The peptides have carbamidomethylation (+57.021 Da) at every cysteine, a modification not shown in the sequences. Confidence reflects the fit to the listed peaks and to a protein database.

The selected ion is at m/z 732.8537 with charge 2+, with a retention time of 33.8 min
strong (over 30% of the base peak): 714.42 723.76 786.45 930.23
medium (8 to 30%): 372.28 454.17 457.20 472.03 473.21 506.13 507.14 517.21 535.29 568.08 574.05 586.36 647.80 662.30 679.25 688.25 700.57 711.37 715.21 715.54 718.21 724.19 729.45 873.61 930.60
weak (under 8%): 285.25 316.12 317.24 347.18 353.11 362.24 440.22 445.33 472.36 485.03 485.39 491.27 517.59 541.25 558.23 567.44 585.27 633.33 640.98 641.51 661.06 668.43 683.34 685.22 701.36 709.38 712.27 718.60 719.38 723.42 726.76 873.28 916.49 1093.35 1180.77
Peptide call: AVNSYGSGPPSTTAR
Conf.: 0.99
Runners-up: -
Monoisotopic mass: 1463.7005 Da | Error: -5.2 ppm | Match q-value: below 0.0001 | Measured neutral mass: 1463.693 Da | Residues the ladder does not order: A1-V2, Y5-G6, P9-T12, T13-R15
Explained peaks:
b3	285.25
y3	347.18
b4	372.28
b5-H2O	517.21
b5 or y5	535.29
y13(2+)	647.80
b7-NH3	662.30
b7	679.25
y7-H2O	711.37
y7-H2O+i	712.27
b8-H2O	718.21
precursor-H2O(2+)	723.76
y7	729.45
y8	786.45
y9	873.61
y10 or b10	930.23
y12	1180.77

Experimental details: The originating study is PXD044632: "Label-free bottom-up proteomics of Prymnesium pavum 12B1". Derived from Prymnesium parvum. Experimental condition: strain: 12B1; material: lyophilized cell pellet; extract: tryptic peptides (urea/SDS lysate). Cleaved with trypsin. The instrument was Orbitrap Fusion, and the fragmentation method was CID. The fragment scans are low resolution (about ±0.5 m/z).